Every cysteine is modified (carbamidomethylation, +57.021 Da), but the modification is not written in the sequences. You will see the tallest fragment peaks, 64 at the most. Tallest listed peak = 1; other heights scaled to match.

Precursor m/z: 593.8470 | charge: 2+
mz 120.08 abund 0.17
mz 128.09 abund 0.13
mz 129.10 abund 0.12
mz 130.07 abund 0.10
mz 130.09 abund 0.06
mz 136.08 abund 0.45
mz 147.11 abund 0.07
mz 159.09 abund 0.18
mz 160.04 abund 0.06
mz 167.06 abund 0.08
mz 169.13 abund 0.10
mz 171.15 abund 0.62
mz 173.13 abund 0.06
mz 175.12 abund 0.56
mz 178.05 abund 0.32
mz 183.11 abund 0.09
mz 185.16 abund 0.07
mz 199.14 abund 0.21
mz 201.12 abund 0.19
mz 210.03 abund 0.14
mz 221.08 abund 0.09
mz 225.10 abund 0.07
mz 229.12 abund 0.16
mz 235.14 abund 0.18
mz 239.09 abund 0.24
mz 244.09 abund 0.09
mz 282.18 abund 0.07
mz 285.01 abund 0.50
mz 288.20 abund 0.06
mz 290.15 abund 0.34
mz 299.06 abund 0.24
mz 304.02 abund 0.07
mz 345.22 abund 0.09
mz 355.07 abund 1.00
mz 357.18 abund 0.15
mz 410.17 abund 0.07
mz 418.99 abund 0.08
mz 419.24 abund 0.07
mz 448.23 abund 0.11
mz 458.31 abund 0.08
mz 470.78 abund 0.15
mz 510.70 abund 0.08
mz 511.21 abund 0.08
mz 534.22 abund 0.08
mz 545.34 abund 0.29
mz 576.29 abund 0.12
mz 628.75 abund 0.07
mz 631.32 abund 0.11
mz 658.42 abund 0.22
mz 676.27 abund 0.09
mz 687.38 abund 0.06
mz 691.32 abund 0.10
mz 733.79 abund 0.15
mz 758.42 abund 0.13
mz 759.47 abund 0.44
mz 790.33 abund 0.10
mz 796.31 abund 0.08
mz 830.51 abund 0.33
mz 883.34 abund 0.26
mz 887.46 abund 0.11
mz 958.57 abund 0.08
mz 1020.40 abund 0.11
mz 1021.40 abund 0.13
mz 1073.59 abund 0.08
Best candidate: LDQATLSLAVR
P(correct): 0.99
Modified residues: none
Monoisotopic mass: 1185.6717 Da
Error: +6.5 ppm
Explained intensity: 26%
Species: Homo sapiens
Order taken from the database: A9-V10
Ions assigned:
y1+: 175.12
y3+: 345.22
y4+: 458.31
y5+: 545.34
y6+: 658.42
y7+: 759.47
y8+: 830.51
y9+: 958.57
y10+: 1073.59
b2+: 229.12
b3+: 357.18
y9-H2O++: 470.78
a2+: 201.12
Likely also present: VVIDGSWHSFDEDDR/3 at m/z 592.93, with b2+ 199.14, y2+ 290.15, y4+ 534.22, y6+ 796.31, y7+ 883.34, y8+ 1020.40

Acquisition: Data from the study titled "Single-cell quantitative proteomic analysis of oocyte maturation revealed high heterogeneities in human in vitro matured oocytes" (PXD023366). Sample species: Homo sapiens. Conditions of this sample: material: oocyte (single cell); time: germinal vesicle stage; treatment: none (immature). Enzyme: trypsin. Instrument used: Q Exactive HF. Fragmentation used: HCD.